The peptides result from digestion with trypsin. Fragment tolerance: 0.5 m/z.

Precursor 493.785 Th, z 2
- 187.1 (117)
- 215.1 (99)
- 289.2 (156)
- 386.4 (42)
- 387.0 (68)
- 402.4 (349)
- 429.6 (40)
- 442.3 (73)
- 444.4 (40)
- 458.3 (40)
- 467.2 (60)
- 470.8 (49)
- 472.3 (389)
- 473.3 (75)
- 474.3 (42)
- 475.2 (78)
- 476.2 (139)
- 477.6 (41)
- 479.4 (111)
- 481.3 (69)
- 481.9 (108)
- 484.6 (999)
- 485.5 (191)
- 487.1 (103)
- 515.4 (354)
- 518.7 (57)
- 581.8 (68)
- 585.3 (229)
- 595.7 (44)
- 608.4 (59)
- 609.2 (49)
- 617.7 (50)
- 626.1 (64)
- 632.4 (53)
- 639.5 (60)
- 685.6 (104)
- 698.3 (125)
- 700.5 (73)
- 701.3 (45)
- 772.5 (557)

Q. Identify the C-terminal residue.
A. It is arginine (R).

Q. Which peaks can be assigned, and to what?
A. a2 (187.1) | b2 (215.1) | y2 (289.2) | y3 (402.4) | a5 (444.4) | b5 (472.3) | b5 isotope (473.3) | prec-H2O 2+ (484.6) | y4 (515.4) | b6 (585.3) | y6 (685.6) | b7 (698.3) | y7 (772.5)

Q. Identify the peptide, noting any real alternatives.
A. DVSGLIINR (confidence 99%)

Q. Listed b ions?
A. b2, b5, b6 and b7.

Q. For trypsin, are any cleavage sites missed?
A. None were missed.

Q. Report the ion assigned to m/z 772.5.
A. Ion: y7. m/z: 772.5. Corresponds to the last 7 residues (SGLIINR), charge 1+.